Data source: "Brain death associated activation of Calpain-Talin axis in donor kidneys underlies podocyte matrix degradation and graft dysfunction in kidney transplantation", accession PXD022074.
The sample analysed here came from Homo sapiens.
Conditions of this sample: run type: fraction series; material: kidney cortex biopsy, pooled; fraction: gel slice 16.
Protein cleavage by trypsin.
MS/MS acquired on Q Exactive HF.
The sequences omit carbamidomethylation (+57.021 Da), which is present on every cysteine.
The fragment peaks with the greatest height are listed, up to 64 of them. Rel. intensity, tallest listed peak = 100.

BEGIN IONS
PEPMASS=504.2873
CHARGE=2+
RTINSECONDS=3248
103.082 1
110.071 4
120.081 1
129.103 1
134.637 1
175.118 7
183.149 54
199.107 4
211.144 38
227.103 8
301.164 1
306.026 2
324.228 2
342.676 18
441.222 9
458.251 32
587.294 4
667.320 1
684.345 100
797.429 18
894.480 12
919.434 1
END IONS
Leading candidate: LPLPEPWR (very strong)
Modified residues: none | Monoisotopic mass: 1006.5600 Da | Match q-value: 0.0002 | Species: Homo sapiens | Measured neutral mass: 1006.560 Da
Interpreted peaks: 175.118 -> y1 +R; 458.251 -> y3 +PW; 587.294 -> y4 +E; 684.345 -> y5 +P; 342.676 -> y5^2+; 797.429 -> y6 +L; 894.480 -> y7 +P; 211.144 -> b2 +LP; 324.228 -> b3 +L; 441.222 -> y3-17; 667.320 -> y5-17; 183.149 -> a2; 199.107 -> int(PE-28); 227.103 -> int(PE)